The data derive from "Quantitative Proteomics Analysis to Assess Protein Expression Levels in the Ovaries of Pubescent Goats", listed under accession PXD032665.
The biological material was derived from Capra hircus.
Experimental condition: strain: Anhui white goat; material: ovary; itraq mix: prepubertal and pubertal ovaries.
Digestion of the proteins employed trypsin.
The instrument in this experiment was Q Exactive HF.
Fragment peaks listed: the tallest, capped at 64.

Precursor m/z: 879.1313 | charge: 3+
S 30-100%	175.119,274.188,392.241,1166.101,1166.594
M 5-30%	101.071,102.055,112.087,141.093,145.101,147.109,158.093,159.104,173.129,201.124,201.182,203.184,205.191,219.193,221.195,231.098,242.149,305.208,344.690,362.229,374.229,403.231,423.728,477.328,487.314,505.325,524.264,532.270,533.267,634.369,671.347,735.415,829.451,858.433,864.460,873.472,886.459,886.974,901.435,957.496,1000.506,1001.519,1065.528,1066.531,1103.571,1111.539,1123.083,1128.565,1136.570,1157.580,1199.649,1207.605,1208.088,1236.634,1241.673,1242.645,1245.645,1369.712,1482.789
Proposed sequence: (+304.21)-SLETENSALQLQVTEREEVR
Estimated probability: 99%
Modified residues: an iTRAQ 8-plex tag on the N-terminus
Elemental formula: C103[13C]7H187N32[15N]O41
Cleavages seen: 13 of 19
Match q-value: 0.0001
Residues whose order the peaks leave open: L9-E15
Marked peaks: 175.119 y1, 274.188 y2, 392.241 b1, 634.369 b3, 901.435 y7-NH3, 1001.519 y17²⁺, 242.149 int LQ, 1128.565 y9-NH3, 101.071 imm. Q, 864.460 b5, 505.325 b2, 1000.506 y8-NH3, 1136.570 b8, 1369.712 y11-NH3, 102.055 imm. E, 403.231 y3, 344.690 y5²⁺, 173.129 int VT-CO, 231.098 int ET, 735.415 b4, 886.459 y15²⁺, 1065.528 b7, 829.451 y14²⁺, 873.472 parent-NH3³⁺, 201.124 int VT, 532.270 y4, 1482.789 y12-NH3, 671.347 y5-NH3, 112.087 imm. R-NH3, 487.314 b2-H2O, 158.093 y1-NH3, 477.328 a2